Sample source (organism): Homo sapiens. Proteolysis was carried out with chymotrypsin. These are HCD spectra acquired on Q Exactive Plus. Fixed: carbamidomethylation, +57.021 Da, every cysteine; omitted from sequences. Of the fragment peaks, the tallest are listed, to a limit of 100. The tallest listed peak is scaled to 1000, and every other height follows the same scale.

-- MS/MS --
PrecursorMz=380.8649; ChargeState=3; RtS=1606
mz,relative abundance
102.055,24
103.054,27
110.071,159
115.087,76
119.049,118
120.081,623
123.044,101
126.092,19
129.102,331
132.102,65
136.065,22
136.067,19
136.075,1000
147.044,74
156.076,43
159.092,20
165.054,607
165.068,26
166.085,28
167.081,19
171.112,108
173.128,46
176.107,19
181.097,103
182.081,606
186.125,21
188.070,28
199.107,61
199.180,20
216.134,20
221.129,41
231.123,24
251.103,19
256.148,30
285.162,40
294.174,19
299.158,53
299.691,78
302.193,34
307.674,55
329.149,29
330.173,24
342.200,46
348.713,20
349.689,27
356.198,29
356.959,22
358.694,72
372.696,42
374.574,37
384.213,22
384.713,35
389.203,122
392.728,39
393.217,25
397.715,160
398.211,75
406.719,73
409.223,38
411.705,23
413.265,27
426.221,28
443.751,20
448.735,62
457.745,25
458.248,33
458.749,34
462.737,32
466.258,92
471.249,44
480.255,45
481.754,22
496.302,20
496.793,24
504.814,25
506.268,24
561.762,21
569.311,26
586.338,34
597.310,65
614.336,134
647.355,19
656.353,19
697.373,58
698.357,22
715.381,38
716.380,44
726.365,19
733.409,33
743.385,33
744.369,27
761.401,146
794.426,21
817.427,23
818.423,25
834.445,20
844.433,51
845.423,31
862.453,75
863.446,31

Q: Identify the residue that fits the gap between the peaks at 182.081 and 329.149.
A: gap=147.068; residue=phenylalanine (F); residue mass=147.068

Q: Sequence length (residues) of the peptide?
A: The peptide is 10 residues long.

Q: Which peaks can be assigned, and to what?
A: 120.081: Imm-F; 136.075: Imm-Y; 171.112: int(PT-CO); 181.097: int(PT-H2O); 182.081: y1; 186.125: int(GK); 199.107: int(PT); 216.134: int(KS); 299.158: b6-NH3²⁺; 307.674: b6²⁺; 329.149: y2; 356.198: b7²⁺; 397.715: b8-H2O²⁺; 398.211: b8-NH3²⁺; 406.719: b8²⁺; 413.265: b4; 471.249: b9-H2O²⁺; 480.255: b9²⁺; 586.338: a6; 597.310: b6-NH3; 614.336: b6; 794.426: b8-H2O

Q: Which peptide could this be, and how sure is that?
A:
1) RAGKSNPTFY | 0.99

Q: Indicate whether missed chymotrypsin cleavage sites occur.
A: Missed sites: 1, after F9.

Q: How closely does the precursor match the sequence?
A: Against the calculated m/z of 380.8647, the error is +0.4 ppm.